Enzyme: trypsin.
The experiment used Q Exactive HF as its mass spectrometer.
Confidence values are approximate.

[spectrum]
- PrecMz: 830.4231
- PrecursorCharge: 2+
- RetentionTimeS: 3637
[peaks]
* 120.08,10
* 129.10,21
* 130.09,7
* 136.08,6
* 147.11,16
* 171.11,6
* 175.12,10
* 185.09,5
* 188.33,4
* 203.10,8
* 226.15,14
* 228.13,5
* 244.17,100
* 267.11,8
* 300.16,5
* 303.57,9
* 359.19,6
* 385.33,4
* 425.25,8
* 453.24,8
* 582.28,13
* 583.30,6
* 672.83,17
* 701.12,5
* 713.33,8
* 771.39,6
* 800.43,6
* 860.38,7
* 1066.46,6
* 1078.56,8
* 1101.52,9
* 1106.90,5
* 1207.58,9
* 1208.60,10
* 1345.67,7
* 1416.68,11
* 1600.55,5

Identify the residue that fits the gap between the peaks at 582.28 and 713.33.
Spacing 131.05 -> methionine (M), residue mass 131.04.

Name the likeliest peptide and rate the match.
TTIHEMFLNTLDPK [very high, 99%]

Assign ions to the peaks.
F immonium (120.08); y1-H2O (129.10); y1-NH3 (130.09); y1 (147.11); b2-H2O (185.09); b2 (203.10); y2-H2O (226.15); internal-LN (228.13); y2 (244.17); internal-HE (267.11); y3 (359.19); a4 (425.25); b4 (453.24); b5 (582.28); y11²⁺ (672.83); b6 (713.33); y13-NH3²⁺ (771.39); b7 (860.38); y9 (1078.56); y10 (1207.58); b12 (1416.68)

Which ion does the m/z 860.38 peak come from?
The identity of the m/z 860.38 peak is b7: the first 7 residues (TTIHEMF), charge 1+.

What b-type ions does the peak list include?
b2, b4, b5, b6, b7 and b12.

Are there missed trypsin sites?
No missed cleavages.